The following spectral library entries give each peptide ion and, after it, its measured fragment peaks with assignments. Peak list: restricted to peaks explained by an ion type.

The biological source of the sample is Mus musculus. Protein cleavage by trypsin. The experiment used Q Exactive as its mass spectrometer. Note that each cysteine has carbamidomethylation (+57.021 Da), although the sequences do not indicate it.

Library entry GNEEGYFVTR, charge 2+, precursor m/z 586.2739
<peaks>
1) 84.045 / 38 <immonium E-H2O>
2) 87.056 / 8 <immonium N>
3) 102.055 / 32 <immonium E>
4) 112.087 / 8 <immonium R-NH3>
5) 120.081 / 64 <immonium F>
6) 136.076 / 100 <immonium Y>
7) 155.046 / 21 <b2-NH3>
8) 172.072 / 43 <b2>
9) 175.119 / 61 <y1>
10) 276.166 / 23 <y2>
11) 284.088 / 16 <b3-NH3>
12) 413.132 / 7 <b4-NH3>
13) 522.307 / 35 <y4>
14) 685.361 / 18 <y5>
15) 742.391 / 61 <y6>
16) 871.439 / 26 <y7>
17) 1000.475 / 7 <y8>
</peaks>
Est. probability: 99%

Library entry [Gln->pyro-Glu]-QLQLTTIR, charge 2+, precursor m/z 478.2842
<peaks>
1) 74.061 / 8 <immonium T>
2) 84.045 / 37 <a1>
3) 86.097 / 100 <immonium L/I>
4) 101.072 / 95 <immonium Q>
5) 158.091 / 5 <y1-NH3>
6) 175.119 / 37 <y1>
7) 187.145 / 5 <LT-CO internal>
8) 197.129 / 64 <a2>
9) 215.140 / 6 <LT internal>
10) 225.124 / 34 <b2>
11) 242.150 / 12 <LQ internal>
12) 271.177 / 8 <y2-NH3>
13) 288.203 / 15 <y2>
14) 325.187 / 6 <a3>
15) 353.182 / 64 <b3>
16) 357.218 / 17 <y6-H2O 2+>
17) 389.251 / 35 <y3>
18) 490.299 / 72 <y4>
19) 585.375 / 6 <y5-H2O>
20) 603.384 / 47 <y5>
21) 714.417 / 10 <y6-NH3>
22) 731.438 / 4 <y6>
</peaks>
Est. probability: 99%

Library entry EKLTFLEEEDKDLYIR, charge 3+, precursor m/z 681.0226
<peaks>
1) 175.119 / 55 <y1>
2) 215.140 / 20 <LT internal>
3) 221.129 / 37 <TF-CO internal>
4) 233.166 / 20 <FL-CO internal>
5) 240.134 / 100 <b2-H2O>
6) 243.134 / 22 <LE internal>
7) 249.124 / 33 <TF internal>
8) 261.158 / 18 <FL internal>
9) 344.199 / 26 <LTF-H2O internal>
10) 353.220 / 30 <b3-H2O>
11) 362.206 / 32 <LTF internal>
12) 371.230 / 27 <b3>
13) 451.269 / 23 <y3>
14) 564.354 / 49 <y4>
15) 581.791 / 20 <y9-H2O 2+>
16) 590.797 / 20 <y9 2+>
17) 655.313 / 22 <y10 2+>
18) 679.379 / 46 <y5>
19) 711.863 / 27 <y11 2+>
20) 712.361 / 32 <y11 2+ M+1>
21) 785.398 / 37 <y12 2+>
22) 807.473 / 28 <y6>
23) 835.923 / 32 <y13 2+>
24) 836.418 / 43 <y13 2+ M+1>
25) 892.460 / 26 <y14 2+>
26) 922.504 / 32 <y7>
27) 1051.538 / 26 <y8>
28) 1180.585 / 37 <y9>
29) 1309.628 / 40 <y10>
</peaks>
Est. probability: 99%